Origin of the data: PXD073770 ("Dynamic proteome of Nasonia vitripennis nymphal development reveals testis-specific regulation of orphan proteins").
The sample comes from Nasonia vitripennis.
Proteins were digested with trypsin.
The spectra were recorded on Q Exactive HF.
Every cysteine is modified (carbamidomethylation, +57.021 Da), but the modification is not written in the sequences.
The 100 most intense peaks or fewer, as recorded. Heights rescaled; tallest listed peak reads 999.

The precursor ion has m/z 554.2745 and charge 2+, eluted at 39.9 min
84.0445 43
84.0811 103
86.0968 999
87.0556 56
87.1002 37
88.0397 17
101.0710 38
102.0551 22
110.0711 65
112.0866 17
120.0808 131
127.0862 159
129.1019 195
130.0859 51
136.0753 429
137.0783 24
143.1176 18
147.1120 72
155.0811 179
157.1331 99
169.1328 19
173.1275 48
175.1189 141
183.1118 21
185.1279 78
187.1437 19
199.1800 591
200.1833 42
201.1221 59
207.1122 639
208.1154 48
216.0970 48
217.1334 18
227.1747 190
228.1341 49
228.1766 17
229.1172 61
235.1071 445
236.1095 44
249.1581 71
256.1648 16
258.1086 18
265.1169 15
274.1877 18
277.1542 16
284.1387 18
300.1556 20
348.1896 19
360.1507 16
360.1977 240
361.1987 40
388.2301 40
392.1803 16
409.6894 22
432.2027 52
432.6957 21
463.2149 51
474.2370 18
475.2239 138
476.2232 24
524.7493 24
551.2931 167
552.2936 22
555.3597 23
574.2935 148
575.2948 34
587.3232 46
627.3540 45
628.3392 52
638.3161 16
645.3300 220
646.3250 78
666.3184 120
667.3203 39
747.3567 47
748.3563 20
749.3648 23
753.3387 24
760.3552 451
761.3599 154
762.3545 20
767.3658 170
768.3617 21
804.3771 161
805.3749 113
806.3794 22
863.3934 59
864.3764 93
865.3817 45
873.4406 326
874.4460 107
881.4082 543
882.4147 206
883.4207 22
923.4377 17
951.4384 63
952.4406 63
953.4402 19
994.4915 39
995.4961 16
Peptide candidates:
  AYLDAVDGQR: firm, 99%
Elemental formula: C47H74N14O17
Share of listed intensity explained: 51%
Bonds covered: 7 of 9
Measured neutral mass: 1106.534 Da
Ion assignments: immonium L/I at 86.0968, a2 at 207.1122, y7 at 760.3552, b2 at 235.1071, immonium Y at 136.0753, y8 at 873.4406, y3 at 360.1977, y6 at 645.3300, y7 isotope at 761.3599, y5 at 574.2935, y1 at 175.1189, y4 at 475.2239, y8 isotope at 874.4460, internal-YL-CO at 249.1581, internal-LD at 229.1172, internal-LD-CO at 201.1221, b4 at 463.2149, a2 isotope at 208.1154, b2 isotope at 236.1095, immonium Q-NH3 at 84.0445, y3 isotope at 361.1987, immonium Q at 101.0710, immonium L/I isotope at 87.1002, y5 isotope at 575.2948, y4 isotope at 476.2232, immonium Y isotope at 137.0783, internal-LDA at 300.1556, b3 at 348.1896, immonium D at 88.0397, immonium R-NH3 at 112.0866, internal-YLD at 392.1803, internal-YL at 277.1542